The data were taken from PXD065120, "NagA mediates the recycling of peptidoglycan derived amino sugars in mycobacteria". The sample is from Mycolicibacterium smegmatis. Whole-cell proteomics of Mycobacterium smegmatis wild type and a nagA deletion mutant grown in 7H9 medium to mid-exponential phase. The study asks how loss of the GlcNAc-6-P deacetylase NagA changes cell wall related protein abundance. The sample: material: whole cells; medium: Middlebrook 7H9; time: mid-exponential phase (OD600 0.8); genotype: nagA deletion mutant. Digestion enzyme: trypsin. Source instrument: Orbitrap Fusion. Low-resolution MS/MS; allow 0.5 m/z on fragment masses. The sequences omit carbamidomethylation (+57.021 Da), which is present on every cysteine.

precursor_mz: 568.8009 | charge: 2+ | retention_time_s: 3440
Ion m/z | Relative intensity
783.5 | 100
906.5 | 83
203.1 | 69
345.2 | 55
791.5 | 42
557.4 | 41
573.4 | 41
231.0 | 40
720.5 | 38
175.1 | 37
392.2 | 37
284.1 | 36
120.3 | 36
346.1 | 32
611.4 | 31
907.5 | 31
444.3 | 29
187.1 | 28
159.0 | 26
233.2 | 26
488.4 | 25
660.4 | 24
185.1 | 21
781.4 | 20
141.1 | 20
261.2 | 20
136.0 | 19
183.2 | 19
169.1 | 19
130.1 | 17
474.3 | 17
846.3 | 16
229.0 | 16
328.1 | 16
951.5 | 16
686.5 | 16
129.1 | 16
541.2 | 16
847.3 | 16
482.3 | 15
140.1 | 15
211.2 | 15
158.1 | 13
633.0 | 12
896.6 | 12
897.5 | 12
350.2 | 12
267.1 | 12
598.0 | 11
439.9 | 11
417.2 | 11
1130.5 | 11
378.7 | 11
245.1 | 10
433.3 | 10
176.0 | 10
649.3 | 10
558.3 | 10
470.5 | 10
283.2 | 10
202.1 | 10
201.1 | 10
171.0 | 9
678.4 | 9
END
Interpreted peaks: {"906.5": "y8+", "203.1": "a2+", "345.2": "y3+", "791.5": "y7+", "557.4": "y5+", "231.0": "b2+", "720.5": "y6+", "175.1": "y1+", "907.5": "y8+ M+1", "444.3": "y4+", "136.0": "imm. Y", "328.1": "b3-H2O+", "158.1": "y1-NH3+", "417.2": "b4+", "558.3": "y5+ M+1"}
Hits:
* TEDAYLVGLR, probability 0.99
Formula: C50H81N13O17
Backbone bonds with an ion: 7 of 9
Protein's organism: Mycolicibacterium smegmatis
Residues whose order the peaks leave open: T1-E2, G8-L9